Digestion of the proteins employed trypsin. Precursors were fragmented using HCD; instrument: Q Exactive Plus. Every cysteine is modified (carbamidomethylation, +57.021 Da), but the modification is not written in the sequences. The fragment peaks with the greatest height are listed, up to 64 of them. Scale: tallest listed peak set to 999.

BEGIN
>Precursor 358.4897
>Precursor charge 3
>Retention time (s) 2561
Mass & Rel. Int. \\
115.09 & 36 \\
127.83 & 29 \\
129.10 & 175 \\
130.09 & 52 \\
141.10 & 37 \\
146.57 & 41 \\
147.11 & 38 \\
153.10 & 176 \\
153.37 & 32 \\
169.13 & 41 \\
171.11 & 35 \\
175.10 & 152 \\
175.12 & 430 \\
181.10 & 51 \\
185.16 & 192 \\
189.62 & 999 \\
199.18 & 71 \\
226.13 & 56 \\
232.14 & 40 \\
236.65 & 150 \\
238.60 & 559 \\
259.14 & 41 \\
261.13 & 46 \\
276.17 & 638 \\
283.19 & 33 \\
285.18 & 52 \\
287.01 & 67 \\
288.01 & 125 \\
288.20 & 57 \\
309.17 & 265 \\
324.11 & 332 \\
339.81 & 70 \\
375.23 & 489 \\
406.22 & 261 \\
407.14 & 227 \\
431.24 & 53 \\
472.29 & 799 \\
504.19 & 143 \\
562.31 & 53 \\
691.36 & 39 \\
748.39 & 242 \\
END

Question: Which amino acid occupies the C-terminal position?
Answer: Arginine, symbol R.

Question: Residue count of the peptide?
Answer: Residues: 8.

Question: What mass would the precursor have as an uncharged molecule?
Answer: Applying (m/z − 1.00728) × 3 yields 1072.447 Da.

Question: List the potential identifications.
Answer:
  S(ph)RT(ph)PPVTR, firm

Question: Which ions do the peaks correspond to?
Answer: 175.12 (y1) | 226.13 (b2-H3PO4) | 236.65 (y4^2) | 259.14 (y2-NH3) | 276.17 (y2) | 285.18 (y5^2) | 324.11 (b2) | 375.23 (y3) | 407.14 (b3-H3PO4) | 472.29 (y4) | 504.19 (b4-H3PO4)

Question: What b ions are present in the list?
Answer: b2.